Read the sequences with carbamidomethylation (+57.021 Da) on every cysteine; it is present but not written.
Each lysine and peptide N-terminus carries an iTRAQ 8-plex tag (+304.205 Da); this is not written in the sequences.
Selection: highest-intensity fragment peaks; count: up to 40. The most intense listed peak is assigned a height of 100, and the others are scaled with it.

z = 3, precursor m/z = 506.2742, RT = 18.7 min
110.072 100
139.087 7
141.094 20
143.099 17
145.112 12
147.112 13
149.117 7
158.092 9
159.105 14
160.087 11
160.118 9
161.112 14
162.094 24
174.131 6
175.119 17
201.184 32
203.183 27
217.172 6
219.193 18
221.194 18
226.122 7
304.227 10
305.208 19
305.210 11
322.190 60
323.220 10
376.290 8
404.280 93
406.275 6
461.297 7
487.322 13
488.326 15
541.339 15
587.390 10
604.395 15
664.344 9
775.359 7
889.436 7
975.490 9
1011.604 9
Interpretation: VHSPQQVDFR, very high, 99%
PTMs: only the fixed ones
Molecular formula: C60[13C]7H105N20[15N]O19
Calculated monoisotopic mass: 1515.8101 Da
Precursor mass error: -6.1 ppm
Bonds covered: 6 of 9
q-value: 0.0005
Protein match: Myosin light chain kinase, smooth muscle (MYLK, A0ABI7XV90)
Position in protein: 977-986
Protein's organism: Felis catus
Measured neutral mass: 1515.801 Da
Order not fixed by the main ion series: P4-Q5, Q6-D8
Identified fragments:
110.072 → Imm-H
158.092 → y1-NH3
175.119 → y1
305.210 → tag ion
322.190 → y2
376.290 → a1
404.280 → b1
541.339 → b2
664.344 → y5
775.359 → y6-NH3
889.436 → y7

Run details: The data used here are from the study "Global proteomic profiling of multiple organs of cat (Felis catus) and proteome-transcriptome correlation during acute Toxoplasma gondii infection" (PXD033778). The origin of the sample is Felis catus. Recorded for this sample: time: 7 days post-infection. Digestion protease: trypsin. Instrument: TripleTOF 5600.